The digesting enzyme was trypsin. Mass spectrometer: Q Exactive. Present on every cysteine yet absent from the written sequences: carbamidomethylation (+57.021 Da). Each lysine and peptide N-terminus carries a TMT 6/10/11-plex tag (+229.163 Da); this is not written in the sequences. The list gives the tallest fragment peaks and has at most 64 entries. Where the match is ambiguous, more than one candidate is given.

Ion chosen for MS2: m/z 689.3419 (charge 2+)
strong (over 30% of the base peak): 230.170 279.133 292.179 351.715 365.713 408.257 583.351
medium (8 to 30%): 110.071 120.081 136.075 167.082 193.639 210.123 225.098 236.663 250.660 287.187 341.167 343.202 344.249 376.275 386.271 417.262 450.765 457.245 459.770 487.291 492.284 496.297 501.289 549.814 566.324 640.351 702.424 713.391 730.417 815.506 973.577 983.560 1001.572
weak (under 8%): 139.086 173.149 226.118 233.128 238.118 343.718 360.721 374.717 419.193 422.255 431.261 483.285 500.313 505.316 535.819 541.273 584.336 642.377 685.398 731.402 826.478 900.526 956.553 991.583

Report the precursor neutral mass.
Neutral mass = 2 × (m/z − 1.00728) = 1376.669 Da.

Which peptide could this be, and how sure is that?
RNT[Phospho]FIGTPY
Match probability: 90%
Other candidates: RNTFIGT[Phospho]PY, probability 10%
Localization is not certain.

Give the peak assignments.
imm. F 120.08 | imm. Y 136.08 | cleaved tag 230.17 | y2 279.13 | b4-H3PO4 2+ 365.71 | b1 386.27 | y4-H2O 419.19 | b5-H3PO4 2+ 422.26 | b6-H3PO4 2+ 450.77 | b2-NH3 483.29 | b2 500.31 | b7-H3PO4 2+ 501.29 | b7-H2O 2+ 541.27 | b8-H3PO4 2+ 549.81 | b3-H3PO4 583.35 | p-H3PO4 2+ 640.35 | b4-H3PO4 730.42 | b6-H3PO4 900.53 | b7-H3PO4 1001.57

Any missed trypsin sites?
1 left uncut: after R1.

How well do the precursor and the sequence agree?
Expected m/z 689.3419; deviation 0.0 ppm.

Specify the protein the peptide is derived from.
TRAF2 and NCK-interacting protein kinase (TNIK, Q9UKE5), residues 185 to 193; number of other genes with the same peptide: 2.

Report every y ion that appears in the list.
y2.